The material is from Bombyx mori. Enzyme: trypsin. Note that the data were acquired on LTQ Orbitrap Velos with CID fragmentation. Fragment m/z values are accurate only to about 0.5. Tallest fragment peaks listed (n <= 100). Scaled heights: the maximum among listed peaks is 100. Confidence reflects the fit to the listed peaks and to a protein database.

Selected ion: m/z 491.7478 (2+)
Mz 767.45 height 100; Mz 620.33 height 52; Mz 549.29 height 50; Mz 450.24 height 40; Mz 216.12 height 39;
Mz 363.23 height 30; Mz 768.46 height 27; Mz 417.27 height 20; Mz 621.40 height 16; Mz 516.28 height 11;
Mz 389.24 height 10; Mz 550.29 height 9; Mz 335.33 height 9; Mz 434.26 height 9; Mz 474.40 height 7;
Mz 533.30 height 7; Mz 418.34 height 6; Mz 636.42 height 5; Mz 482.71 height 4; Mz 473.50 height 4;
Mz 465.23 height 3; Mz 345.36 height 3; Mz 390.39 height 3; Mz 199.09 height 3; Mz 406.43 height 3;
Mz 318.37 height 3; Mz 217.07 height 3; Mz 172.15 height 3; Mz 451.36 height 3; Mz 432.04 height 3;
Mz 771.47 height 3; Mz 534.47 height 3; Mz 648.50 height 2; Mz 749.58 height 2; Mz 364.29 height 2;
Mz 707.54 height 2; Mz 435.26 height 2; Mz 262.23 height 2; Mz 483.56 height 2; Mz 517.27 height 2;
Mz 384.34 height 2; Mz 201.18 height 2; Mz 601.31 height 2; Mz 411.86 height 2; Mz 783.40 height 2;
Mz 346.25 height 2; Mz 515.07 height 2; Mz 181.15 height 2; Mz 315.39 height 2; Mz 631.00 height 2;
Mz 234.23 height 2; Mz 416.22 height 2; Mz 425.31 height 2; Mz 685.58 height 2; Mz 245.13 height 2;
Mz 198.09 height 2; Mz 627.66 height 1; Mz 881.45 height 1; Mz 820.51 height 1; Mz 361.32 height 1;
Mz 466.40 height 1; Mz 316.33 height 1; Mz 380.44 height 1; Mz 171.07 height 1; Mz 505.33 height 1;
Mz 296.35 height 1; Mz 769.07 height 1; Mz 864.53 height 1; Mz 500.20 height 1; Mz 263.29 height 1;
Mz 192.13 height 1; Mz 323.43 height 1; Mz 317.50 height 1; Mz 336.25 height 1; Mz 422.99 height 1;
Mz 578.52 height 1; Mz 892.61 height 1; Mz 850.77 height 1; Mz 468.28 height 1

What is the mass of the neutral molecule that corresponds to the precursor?
Computed: 981.481 Da. Method: (m/z − 1.00728) × 2.

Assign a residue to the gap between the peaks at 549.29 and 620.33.
The spacing comes out at 71.04. That corresponds to alanine (A), residue mass 71.04.

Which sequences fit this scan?
TNFAVDTSK (prob. 0.99)

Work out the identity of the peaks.
450.24,y4
549.29,y5
620.33,y6
767.45,y7
216.12,b2
363.23,b3
434.26,b4
533.30,b5
199.09,b2-NH3
417.27,b4-NH3
516.28,b5-NH3
335.33,y3 or a3
364.29,b3 isotope
418.34,b4-NH3 isotope
435.26,b4 isotope
451.36,y4 isotope
517.27,b5-NH3 isotope
534.47,b5 isotope
550.29,y5 isotope
621.40,y6 isotope
768.46,y7 isotope

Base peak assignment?
That peak, m/z 767.45, is y7: the last 7 residues (FAVDTSK), charge 1+.